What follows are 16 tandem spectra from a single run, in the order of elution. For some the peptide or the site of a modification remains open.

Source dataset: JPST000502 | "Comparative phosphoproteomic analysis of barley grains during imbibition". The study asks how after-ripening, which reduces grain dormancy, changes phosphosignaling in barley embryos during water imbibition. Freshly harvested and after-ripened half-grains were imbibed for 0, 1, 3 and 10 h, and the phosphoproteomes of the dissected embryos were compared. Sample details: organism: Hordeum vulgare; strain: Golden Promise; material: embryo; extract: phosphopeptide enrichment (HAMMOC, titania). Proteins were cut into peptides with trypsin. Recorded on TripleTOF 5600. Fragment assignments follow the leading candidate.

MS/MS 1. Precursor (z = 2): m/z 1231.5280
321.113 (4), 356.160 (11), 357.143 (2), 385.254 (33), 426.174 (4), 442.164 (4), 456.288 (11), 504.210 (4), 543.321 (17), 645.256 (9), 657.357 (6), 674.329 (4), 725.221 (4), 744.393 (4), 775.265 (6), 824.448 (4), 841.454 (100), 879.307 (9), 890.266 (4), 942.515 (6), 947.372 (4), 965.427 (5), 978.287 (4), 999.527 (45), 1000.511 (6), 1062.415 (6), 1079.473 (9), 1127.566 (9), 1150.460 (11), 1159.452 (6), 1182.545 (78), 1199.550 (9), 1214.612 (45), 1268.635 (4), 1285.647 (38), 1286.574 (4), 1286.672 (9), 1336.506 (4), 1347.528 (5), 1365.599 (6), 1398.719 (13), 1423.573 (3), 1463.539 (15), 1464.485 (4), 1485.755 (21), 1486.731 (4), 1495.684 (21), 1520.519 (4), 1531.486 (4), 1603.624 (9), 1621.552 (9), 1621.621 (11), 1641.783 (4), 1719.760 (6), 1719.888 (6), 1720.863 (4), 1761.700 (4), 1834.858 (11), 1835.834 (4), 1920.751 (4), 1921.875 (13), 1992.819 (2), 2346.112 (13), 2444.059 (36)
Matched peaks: b4-H3PO4 (356.160), y3 (385.254), y4 (456.288), y5 (543.321), b7-H3PO4 (645.256), y6 (657.357), b7-H2O (725.221), y7 (744.393), y8 (841.454), b9-H3PO4 (879.307), b8 (890.266), y9 (942.515), y10 (999.527), y11 (1127.566), b12-H3PO4 (1150.460), prec-H3PO4++ (1182.545), y12 (1214.612), y13-NH3 (1268.635), y13 (1285.647), y14 (1398.719), b14 (1463.539), y15 (1485.755), b16-H2O (1603.624), b16 (1621.621), y18 (1834.858), y19 (1921.875)
Best candidate: NAS[+79.9663]TSSDM[+15.9949]SSLASQGTPSNSAPLR (45%); else NASTS[+79.9663]SDM[+15.9949]SSLASQGTPSNSAPLR (30%); else NAST[+79.9663]SSDM[+15.9949]SSLASQGTPSNSAPLR (20%)

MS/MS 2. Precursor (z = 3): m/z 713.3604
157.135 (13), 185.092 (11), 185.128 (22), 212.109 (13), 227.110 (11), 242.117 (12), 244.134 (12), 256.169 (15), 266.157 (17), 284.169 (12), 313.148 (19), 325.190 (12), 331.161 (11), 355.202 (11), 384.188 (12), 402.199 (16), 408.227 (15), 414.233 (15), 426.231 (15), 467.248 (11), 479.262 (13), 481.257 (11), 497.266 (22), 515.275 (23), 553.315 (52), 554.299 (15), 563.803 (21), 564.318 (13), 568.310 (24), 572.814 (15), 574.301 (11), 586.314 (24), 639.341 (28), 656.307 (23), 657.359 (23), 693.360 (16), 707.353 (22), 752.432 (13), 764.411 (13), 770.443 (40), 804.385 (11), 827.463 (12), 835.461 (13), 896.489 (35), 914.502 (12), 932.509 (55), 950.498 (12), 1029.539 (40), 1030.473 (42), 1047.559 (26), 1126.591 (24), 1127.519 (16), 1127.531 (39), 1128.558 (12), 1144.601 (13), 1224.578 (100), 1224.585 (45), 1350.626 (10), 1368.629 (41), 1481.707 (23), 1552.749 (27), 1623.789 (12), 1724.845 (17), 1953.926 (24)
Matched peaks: a2 (157.135), internal SP (185.092), b2 (185.128), b3 (256.169), y2 (284.169), b4-H2O (325.190), internal ASAT (331.161), y3 (355.202), b5 (414.233), b6-H2O (497.266), b6 (515.275), y5 (553.315), y12-H3PO4++ (563.803), b7-H2O (568.310), b7 (586.314), b8-H2O (639.341), y13++ (656.307), b8 (657.359), y7-H3PO4 (693.360), prec-H2O+++ (707.353), b9-H2O (752.432), y8-H3PO4 (764.411), b9 (770.443), b10 (827.463), b11-H2O (896.489), b11 (914.502), y10-H3PO4 (932.509), y11-H3PO4 (1029.539), y10 (1030.473), y12-H3PO4 (1126.591), y11 (1127.519), y12 (1224.578), y14-H2O (1350.626), y14 (1368.629), y15 (1481.707), y16 (1552.749), y17 (1623.789), y18 (1724.845), y21 (1953.926)
Best candidate: LAASATAALGSPPPAAAS[+79.9663]PTAHK (99%)
Mods: phosphorylation on S18 | Chemical formula: C90H149N26O32P | Matched intensity: 70%

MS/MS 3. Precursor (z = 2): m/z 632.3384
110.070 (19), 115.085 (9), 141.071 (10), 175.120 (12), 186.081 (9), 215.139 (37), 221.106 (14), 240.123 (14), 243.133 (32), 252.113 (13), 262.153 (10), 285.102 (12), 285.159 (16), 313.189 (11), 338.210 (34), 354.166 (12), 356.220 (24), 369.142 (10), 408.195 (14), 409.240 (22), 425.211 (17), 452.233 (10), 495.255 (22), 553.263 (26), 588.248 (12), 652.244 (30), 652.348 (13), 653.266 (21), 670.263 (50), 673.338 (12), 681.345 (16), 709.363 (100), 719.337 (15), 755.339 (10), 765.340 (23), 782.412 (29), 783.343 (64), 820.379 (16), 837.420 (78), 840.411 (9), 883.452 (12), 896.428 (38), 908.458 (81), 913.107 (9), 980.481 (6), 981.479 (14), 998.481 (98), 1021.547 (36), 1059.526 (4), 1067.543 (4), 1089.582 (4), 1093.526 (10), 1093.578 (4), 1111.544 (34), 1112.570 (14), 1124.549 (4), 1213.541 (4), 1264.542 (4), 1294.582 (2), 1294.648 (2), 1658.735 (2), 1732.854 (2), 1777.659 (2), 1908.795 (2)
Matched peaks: y1 (175.120), a2 (215.139), b2 (243.133), y2 (262.153), internal LAQ (313.189), b3-H2O (338.210), b3 (356.220), y3-NH3 (408.195), b4-H2O (409.240), y3 (425.211), y4 (553.263), y5 (652.348), y6 (709.363), y7-NH3 (820.379), y7 (837.420), y8 (908.458), y9 (1021.547)
Best candidate: ELLAQGVQYSR (99%)
Mods: none | Chemical formula: C55H90N16O18 | Matched intensity: 43%

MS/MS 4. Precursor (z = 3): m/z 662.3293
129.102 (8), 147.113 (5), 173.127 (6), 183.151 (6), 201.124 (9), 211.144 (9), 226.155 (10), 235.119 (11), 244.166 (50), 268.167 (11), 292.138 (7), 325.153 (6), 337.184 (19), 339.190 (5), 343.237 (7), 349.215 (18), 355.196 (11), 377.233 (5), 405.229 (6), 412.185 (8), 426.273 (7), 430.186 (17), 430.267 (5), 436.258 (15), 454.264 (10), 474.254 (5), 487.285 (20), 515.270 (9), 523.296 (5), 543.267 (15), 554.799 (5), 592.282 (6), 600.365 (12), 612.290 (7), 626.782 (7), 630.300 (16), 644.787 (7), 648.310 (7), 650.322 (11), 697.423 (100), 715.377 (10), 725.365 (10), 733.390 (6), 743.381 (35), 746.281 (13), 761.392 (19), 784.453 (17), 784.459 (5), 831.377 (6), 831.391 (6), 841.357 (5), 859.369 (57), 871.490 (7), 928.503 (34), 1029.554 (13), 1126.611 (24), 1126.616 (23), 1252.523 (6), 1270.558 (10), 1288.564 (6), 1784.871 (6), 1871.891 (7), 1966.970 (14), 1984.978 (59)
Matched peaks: y1-H2O (129.102), y1 (147.113), a2 (173.127), internal IP-CO (183.151), b2 (201.124), internal IP (211.144), y2-H2O (226.155), internal PH (235.119), y2 (244.166), internal GIP (268.167), y3 (343.237), y7++ (349.215), internal SPIG (355.196), b8++ (430.186), y4 (430.267), internal PIGSV (454.264), y5 (487.285), y12-H2O++ (554.799), y6 (600.365), b13++ (644.787), b7-H3PO4 (648.310), y7 (697.423), b7 (746.281), b8-H3PO4 (761.392), y8 (784.459), a8 (831.377), b8-H2O (841.357), b8 (859.369), y9 (871.490), y10 (928.503), y11 (1029.554), y12 (1126.611), b13-H2O (1270.558), b13 (1288.564), y18 (1784.871), y19 (1871.891), prec (1984.978)
Best candidate: LSSS[+79.9663]PHGIPTGSSPIGSVPK (80%); else LSS[+79.9663]SPHGIPTGSSPIGSVPK (15%)

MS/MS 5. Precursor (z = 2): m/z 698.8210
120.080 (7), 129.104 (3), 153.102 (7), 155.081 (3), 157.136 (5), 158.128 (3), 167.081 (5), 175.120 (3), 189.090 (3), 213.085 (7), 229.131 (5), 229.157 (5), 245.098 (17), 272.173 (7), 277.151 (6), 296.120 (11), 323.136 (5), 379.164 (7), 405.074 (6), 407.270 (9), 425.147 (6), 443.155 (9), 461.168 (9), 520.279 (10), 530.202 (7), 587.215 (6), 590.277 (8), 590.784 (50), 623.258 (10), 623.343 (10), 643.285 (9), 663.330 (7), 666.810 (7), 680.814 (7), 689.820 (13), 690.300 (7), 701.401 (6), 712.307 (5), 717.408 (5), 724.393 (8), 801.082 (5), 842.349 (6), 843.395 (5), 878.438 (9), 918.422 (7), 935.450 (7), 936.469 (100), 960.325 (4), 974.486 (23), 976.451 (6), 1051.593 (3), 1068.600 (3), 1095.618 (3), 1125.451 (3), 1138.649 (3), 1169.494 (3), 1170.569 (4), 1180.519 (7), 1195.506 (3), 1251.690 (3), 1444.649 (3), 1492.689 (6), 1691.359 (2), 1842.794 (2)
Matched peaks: imm. F (120.080), y1-H2O (129.104), a2 (189.090), internal PM[+15.9949] (245.098), y2-NH3 (277.151), b3-H2O (296.120), y3 (407.270), b4-H2O (443.155), b4 (461.168), y10++ (590.784), y5 (623.343), prec-H2O++ (689.820), prec-NH3++ (690.300), y6 (724.393), y8 (936.469)
Best candidate: ESPM[+15.9949]PDTSELFK (90%)
Mods: oxidation on M4 | Chemical formula: C60H93N13O23S | Matched intensity: 48%

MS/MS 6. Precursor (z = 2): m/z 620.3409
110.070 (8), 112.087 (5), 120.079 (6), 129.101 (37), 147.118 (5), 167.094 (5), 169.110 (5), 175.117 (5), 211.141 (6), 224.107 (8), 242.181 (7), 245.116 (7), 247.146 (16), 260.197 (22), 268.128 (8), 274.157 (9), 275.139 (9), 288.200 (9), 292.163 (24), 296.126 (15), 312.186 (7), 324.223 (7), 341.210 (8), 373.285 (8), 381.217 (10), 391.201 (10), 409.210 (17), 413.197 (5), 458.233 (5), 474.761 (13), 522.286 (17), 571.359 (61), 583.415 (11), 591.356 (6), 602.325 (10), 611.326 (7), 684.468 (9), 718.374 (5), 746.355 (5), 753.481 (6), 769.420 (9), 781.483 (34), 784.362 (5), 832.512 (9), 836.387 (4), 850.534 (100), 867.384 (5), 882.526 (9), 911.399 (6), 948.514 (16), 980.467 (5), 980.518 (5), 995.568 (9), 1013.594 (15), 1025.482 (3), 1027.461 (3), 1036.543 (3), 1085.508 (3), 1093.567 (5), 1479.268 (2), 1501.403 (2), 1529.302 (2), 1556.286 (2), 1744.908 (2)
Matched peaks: y1-H2O (129.101), y2 (260.197), b2-H2O (274.157), b2-NH3 (275.139), b2 (292.163), y3 (373.285), b4-H3PO4 (458.233), y8++ (474.761), prec-H3PO4++ (571.359), y5 (583.415), prec-H2O++ (611.326), y6 (684.468), y7-H3PO4 (753.481), b7-H3PO4 (769.420), y8-H3PO4 (850.534), b7 (867.384), b8-H3PO4 (882.526), y8 (948.514), b8 (980.467), y9-H3PO4 (1013.594), b9 (1093.567)
Best candidate: KYPS[+79.9663]TPIILK (80%); else KYPST[+79.9663]PIILK (20%)

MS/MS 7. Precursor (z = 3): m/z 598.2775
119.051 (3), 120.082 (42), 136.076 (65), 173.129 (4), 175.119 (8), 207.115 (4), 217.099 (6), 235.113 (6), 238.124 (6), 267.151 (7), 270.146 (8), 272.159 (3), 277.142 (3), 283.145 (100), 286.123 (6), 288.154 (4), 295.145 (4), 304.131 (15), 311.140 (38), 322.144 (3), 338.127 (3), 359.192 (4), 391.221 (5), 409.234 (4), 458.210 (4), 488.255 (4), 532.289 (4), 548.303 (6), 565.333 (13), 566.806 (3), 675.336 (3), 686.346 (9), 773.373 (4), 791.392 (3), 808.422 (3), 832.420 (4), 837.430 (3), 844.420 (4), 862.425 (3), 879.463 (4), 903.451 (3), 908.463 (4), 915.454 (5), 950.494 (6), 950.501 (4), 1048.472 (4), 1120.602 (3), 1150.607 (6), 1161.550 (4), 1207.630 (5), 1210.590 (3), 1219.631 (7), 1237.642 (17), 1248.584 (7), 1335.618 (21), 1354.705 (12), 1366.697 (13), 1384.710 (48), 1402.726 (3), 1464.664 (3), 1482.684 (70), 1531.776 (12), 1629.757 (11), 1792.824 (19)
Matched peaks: imm. F (120.082), imm. Y (136.076), y1 (175.119), internal FF-CO (267.151), internal SSL-H2O (270.146), internal SLA (272.159), a2 (283.145), internal SSL (288.154), internal FF (295.145), b2 (311.140), internal SSLA (359.192), internal PHR (391.221), b3 (458.210), y10-H3PO4++ (532.289), y4-NH3 (548.303), y4 (565.333), y7-H3PO4 (808.422), y8-H3PO4 (879.463), y9-H3PO4 (950.494), y9 (1048.472), y11-H3PO4 (1150.607), y10 (1161.550), y12-H3PO4 (1237.642), y11 (1248.584), y12 (1335.618), y13-H3PO4 (1384.710), y13-H2O (1464.664), y13 (1482.684), y14-H3PO4 (1531.776), y14 (1629.757), prec (1792.824)
Best candidate: YFFSSLAASSS[+79.9663]PHRR (65%); else YFFSSLAAS[+79.9663]SSPHRR (15%); else YFFSSLAASS[+79.9663]SPHRR (15%)

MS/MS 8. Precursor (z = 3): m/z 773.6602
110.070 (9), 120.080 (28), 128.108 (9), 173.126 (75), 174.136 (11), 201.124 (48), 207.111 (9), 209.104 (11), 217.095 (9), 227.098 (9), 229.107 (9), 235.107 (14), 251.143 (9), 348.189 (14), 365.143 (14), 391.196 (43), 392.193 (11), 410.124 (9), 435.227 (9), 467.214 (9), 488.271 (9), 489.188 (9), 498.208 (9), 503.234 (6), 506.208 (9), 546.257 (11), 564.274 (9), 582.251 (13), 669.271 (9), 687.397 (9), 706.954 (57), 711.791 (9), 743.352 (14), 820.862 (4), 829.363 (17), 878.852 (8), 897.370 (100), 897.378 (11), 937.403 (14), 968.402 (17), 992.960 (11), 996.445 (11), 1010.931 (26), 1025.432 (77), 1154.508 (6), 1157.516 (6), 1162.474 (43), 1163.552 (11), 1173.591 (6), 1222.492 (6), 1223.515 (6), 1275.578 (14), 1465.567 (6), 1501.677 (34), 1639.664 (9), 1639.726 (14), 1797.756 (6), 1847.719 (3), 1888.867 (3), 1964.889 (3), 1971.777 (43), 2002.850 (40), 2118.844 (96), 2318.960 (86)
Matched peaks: imm. H (110.070), imm. F (120.080), a2 (173.126), b2 (201.124), internal FS-CO (207.111), internal FS-H2O (217.095), internal FS (235.107), b3 (348.189), y3 (391.196), b4 (435.227), y4-NH3 (489.188), b5-H2O (546.257), b5 (564.274), y5 (669.271), y18+++ (706.954), b13++ (711.791), y15-H3PO4++ (829.363), y7 (897.378), y17-H3PO4++ (937.403), y8 (968.402), y18-H3PO4++ (1010.931), y9 (1025.432), y10 (1162.474), y11 (1275.578), y13 (1501.677), y17 (1971.777), y18 (2118.844), prec (2318.960)
Best candidate: TVFSESS[+79.9663]PELHGAPMYDSER (75%); else TVFSES[+79.9663]SPELHGAPMYDSER (25%)

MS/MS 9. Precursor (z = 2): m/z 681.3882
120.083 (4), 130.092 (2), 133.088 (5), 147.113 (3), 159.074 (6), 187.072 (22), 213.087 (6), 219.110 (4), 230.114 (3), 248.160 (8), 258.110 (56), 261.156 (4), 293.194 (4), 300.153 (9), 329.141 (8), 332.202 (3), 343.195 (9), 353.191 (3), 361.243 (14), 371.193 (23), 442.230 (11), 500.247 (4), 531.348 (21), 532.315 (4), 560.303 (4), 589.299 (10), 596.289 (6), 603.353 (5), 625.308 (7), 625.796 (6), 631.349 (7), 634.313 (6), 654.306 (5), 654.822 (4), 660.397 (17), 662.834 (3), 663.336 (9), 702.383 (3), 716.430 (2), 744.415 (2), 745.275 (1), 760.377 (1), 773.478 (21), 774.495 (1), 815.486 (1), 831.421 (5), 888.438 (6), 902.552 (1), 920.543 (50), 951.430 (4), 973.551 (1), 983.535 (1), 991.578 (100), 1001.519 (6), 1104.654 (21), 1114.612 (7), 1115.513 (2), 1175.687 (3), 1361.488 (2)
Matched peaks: imm. F (120.083), y1 (147.113), a2 (159.074), b2 (187.072), internal AF (219.110), a3 (230.114), y2 (248.160), b3 (258.110), internal LEG (300.153), a4 (343.195), y3 (361.243), b4 (371.193), b5 (442.230), y5 (531.348), b6 (589.299), y6 (660.397), b7 (702.383), y7 (773.478), b8 (831.421), b9 (888.438), y8-H2O (902.552), y8 (920.543), b10-H2O (983.535), y9 (991.578), b10 (1001.519), y10 (1104.654), b11 (1114.612), y11 (1175.687)
Best candidate: DAAIAFLEGIITK (99%)
Mods: none | Chemical formula: C63H104N14O19 | Matched intensity: 79%

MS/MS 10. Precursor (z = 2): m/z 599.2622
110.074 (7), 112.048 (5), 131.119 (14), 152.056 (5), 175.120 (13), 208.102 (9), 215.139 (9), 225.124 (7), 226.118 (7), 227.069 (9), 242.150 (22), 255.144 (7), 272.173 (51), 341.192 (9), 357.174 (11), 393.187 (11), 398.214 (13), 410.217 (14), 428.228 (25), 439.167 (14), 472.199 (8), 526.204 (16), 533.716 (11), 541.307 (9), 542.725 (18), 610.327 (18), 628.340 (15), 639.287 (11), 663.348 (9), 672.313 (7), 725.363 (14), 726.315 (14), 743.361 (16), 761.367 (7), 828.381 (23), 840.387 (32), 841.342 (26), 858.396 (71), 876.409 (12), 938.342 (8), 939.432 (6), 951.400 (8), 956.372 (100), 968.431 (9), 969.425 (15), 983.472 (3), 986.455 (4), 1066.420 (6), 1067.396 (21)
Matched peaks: y1 (175.120), b2-NH3 (225.124), b2 (242.150), y2-NH3 (255.144), y2 (272.173), y3-H3PO4 (341.192), b3 (357.174), y4-H3PO4 (428.228), y3 (439.167), b4 (472.199), y4 (526.204), y9-H2O++ (533.716), y5-H3PO4 (541.307), y9++ (542.725), y6-H3PO4 (628.340), y5 (639.287), b6 (672.313), y6 (726.315), y7-H3PO4 (743.361), b8-H3PO4 (828.381), y7 (841.342), y8-H3PO4 (858.396), y8 (956.372), y9-H3PO4 (986.455), y9-H2O (1066.420), y9-NH3 (1067.396)
Best candidate: IQDDSISS[+79.9663]PR (99%)
Mods: phosphorylation on S8 | Chemical formula: C45H77N14O22P | Matched intensity: 69%

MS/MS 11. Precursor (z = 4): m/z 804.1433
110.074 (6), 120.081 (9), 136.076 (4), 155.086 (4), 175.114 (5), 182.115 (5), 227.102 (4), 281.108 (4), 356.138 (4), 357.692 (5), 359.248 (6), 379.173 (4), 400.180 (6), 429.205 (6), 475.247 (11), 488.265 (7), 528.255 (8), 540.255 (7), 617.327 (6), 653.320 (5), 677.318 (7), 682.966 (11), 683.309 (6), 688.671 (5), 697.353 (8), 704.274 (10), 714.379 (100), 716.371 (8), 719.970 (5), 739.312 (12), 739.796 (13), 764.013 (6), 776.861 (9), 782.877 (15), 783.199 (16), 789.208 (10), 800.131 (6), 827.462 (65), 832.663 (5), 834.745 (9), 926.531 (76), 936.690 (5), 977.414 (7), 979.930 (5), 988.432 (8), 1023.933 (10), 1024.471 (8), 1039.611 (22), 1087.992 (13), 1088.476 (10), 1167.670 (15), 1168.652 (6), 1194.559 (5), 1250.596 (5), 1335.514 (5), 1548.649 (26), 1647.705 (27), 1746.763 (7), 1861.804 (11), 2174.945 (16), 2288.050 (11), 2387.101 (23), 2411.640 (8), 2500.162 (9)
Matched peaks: imm. H (110.074), internal PE (227.102), y6++ (357.692), y5 (617.327), b20+++ (682.966), y6-NH3 (697.353), y6 (714.379), b14++ (739.312), y7 (827.462), y8 (926.531), b8 (977.414), b19++ (988.432), b20++ (1023.933), y9 (1039.611), b21++ (1087.992), y10 (1167.670), b24++ (1250.596), b12 (1335.514), b15 (1548.649), b16 (1647.705), b17 (1746.763), b18 (1861.804), b21 (2174.945), b22 (2288.050), b23 (2387.101), b24 (2500.162)
Best candidate: HQHHHQGDGEGDAAAVVDNAQLVLPEELAR (90%)
Mods: none | Chemical formula: C135H209N45O47 | Matched intensity: 65%

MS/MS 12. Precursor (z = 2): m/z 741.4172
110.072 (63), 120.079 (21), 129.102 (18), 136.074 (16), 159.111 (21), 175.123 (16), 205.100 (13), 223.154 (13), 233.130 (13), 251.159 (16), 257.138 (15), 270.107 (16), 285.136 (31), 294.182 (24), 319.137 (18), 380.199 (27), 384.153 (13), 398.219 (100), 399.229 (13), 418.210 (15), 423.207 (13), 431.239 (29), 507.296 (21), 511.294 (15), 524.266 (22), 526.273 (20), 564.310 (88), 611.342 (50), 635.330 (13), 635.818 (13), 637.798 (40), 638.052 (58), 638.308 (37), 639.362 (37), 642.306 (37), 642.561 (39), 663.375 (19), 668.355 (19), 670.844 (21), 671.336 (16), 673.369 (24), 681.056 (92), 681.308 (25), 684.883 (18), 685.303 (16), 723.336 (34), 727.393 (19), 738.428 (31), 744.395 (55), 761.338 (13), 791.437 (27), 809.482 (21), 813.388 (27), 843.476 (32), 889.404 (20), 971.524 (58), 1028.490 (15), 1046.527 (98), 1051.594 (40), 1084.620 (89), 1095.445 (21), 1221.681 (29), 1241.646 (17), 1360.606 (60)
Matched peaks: imm. H (110.072), imm. F (120.079), y1-H2O (129.102), y2 (294.182), b3 (398.219), y3 (431.239), b4 (511.294), y10++ (611.342), b5 (639.362), b11++ (668.355), y5 (673.369), y11++ (684.883), b6 (738.428), y6 (744.395), b7 (809.482), y7 (843.476), y8 (971.524), b9 (1051.594), y9 (1084.620), y10 (1221.681)
Best candidate: LFHLQVALEHFK (99%)
Mods: none | Chemical formula: C72H108N18O16 | Matched intensity: 39%

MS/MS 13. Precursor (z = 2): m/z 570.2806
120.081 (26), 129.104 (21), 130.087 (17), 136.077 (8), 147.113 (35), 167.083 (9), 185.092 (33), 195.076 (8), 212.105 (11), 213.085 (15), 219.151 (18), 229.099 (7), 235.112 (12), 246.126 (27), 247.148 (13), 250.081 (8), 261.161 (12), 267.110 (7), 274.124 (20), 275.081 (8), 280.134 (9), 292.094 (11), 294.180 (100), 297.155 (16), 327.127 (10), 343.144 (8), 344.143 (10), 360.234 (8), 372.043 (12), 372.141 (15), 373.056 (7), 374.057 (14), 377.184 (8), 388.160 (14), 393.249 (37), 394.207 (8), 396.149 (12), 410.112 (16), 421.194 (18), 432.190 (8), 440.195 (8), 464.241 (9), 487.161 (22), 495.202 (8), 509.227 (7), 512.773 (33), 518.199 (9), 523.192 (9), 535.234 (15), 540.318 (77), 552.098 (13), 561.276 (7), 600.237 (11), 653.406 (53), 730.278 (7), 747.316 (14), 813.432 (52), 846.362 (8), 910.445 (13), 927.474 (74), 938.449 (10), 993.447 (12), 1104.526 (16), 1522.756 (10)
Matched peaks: imm. F (120.081), y1-H2O (129.104), y1-NH3 (130.087), y1 (147.113), a2 (185.092), b2-H2O (195.076), b2 (213.085), internal C[+57.0215]I-CO (246.126), internal IF (261.161), internal C[+57.0215]I (274.124), internal NC[+57.0215] (275.081), y2 (294.180), b3 (327.127), y3 (393.249), y7++ (464.241), b4 (487.161), y8++ (512.773), internal NC[+57.0215]IF (535.234), y4 (540.318), prec-H2O++ (561.276), b5 (600.237), y5 (653.406), b6-NH3 (730.278), b6 (747.316), y6 (813.432), y7-NH3 (910.445), y7 (927.474), b8 (993.447)
Best candidate: DPNC[+57.0215]IFVFK (99%)
Mods: carbamidomethylation on C4 | Chemical formula: C53H78N12O14S | Matched intensity: 66%

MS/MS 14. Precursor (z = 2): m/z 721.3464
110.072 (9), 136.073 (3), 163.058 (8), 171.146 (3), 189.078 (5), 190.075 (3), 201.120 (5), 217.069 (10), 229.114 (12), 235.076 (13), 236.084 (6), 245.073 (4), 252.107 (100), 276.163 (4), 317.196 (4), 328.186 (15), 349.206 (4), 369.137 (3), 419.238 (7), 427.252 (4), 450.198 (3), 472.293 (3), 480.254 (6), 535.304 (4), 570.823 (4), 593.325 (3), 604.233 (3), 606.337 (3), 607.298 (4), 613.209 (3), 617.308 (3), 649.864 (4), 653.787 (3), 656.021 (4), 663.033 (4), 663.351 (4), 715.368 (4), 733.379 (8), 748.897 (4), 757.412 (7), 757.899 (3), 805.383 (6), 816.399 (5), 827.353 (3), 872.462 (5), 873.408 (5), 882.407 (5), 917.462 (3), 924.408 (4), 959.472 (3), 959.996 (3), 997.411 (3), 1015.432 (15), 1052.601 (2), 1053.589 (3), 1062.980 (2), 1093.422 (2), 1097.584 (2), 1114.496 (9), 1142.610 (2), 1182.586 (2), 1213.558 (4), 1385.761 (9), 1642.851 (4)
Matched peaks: a2 (201.120), b2 (229.114), b3 (328.186), y3 (349.206), b4 (427.252), y11++ (607.298), y7-H2O (715.368), y7 (733.379), y8-H3PO4 (816.399), y9-H3PO4 (917.462), y9-H2O (997.411), y9 (1015.432), y10 (1114.496), y11 (1213.558)
Best candidate: VEVVTT[+79.9663]PDATTTK (85%); else VEVVT[+79.9663]TPDATTTK (5%)
Mods: phosphorylation on T6 | Chemical formula: C58H101N14O26P | Matched intensity: 23%

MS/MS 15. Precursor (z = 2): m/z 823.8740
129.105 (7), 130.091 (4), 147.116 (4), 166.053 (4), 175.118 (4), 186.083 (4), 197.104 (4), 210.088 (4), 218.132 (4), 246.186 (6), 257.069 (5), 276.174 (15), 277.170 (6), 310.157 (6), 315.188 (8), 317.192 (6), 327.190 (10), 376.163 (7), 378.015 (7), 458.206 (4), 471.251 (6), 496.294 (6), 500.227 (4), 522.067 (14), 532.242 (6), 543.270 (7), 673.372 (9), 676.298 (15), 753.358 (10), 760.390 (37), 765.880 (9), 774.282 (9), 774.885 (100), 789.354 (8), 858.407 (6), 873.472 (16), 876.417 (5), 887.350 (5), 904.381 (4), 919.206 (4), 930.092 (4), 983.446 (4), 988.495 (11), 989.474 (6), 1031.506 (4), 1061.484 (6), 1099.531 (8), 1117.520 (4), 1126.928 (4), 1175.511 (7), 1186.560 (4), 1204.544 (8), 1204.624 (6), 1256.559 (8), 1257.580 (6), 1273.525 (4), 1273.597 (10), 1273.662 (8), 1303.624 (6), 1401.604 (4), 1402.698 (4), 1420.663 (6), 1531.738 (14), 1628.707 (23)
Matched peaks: y1-H2O (129.105), y1 (147.116), y2 (246.186), b2 (276.174), y4-NH3 (471.251), y6 (673.372), b6-H3PO4 (676.298), y7 (760.390), b6 (774.282), prec-H3PO4++ (774.885), y8 (873.472), b8-H3PO4 (876.417), b7 (887.350), y9 (988.495), b10-H3PO4 (1061.484), y10-H2O (1099.531), b11-H3PO4 (1175.511), y11-H3PO4 (1186.560), b11 (1273.525), y12-H3PO4 (1273.597), b12-H3PO4 (1303.624), b12 (1401.604), b13-H3PO4 (1402.698), y13-H3PO4 (1420.663)
Best candidate: KFSS[+79.9663]EDISGQNQVK (60%); else KFS[+79.9663]SEDISGQNQVK (35%)

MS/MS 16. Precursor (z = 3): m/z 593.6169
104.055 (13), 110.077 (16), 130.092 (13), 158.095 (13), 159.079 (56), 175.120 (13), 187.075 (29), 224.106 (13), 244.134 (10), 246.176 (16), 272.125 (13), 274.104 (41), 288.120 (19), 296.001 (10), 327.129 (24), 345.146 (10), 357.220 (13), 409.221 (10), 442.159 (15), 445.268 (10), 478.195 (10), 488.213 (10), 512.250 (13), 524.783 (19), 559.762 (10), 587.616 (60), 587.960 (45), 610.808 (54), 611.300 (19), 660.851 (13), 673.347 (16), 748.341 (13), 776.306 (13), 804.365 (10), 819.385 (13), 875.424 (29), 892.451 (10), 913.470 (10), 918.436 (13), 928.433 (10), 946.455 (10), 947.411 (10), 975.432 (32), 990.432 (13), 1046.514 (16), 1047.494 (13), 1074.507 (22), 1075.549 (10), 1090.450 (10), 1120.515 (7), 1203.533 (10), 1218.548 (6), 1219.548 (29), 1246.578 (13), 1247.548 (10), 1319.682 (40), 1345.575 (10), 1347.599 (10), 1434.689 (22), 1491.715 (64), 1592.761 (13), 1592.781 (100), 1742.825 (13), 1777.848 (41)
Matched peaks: imm. M (104.055), a2 (159.079), y2 (246.176), internal GDV (272.125), internal TGD (274.104), b3 (288.120), b4-H2O (327.129), b4 (345.146), y3-NH3 (357.220), b5-H2O (442.159), y10++ (524.783), prec-H2O+++ (587.616), y12++ (610.808), y9-NH3 (875.424), y9 (892.451), y13 (1319.682), y14 (1434.689), y15 (1491.715), y16 (1592.761)
Best candidate: DATGDVGDRTGSMAAQVK (90%)
Mods: none | Chemical formula: C70H119N23O29S | Matched intensity: 42%